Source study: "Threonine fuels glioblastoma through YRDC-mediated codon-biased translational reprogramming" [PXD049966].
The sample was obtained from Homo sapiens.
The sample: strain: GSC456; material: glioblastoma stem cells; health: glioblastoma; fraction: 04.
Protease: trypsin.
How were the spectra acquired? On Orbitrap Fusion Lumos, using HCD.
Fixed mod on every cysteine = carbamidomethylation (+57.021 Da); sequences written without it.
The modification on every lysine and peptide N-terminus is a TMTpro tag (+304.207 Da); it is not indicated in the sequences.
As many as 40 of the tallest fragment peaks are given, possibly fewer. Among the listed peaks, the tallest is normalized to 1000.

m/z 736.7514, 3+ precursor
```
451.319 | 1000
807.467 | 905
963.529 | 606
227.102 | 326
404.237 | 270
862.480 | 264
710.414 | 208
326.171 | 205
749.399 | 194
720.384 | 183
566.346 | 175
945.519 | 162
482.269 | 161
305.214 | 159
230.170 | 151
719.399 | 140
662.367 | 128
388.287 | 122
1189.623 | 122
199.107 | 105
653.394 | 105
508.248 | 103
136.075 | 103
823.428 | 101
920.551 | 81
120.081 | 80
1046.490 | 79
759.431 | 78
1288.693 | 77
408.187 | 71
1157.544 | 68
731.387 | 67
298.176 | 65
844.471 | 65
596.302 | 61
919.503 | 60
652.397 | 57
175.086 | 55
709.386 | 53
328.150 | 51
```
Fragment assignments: y1 451.32, y2 653.39, y3 710.41, y4 807.47, y4 2+ 404.24, y5 920.55, b3 662.37, b4 749.40, b5 862.48, b6 963.53, b8 1189.62, b9 1288.69, b4-H2O 731.39, b5-H2O 844.47, b6-H2O 945.52, internal TP 199.11, internal PE 227.10, internal PEV 326.17, internal TPE 328.15, intact tag 305.21
Putative peptide: ELDSITPEVLPGW[+15.9949]K
Certainty: good, 90%
Alternatives: nothing close
Modified residues: oxidation on W13
Molecular formula: C89[13C]14H164N18[15N]4O30
Monoisotopic mass: 2207.2335 Da
Mass error: -0.5 ppm
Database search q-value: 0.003
Source protein: MICOS complex subunit MIC60 (IMMT, Q16891)
Observed mass: 2207.232 Da
Stretches of unproven order: E1-D3, P7-E8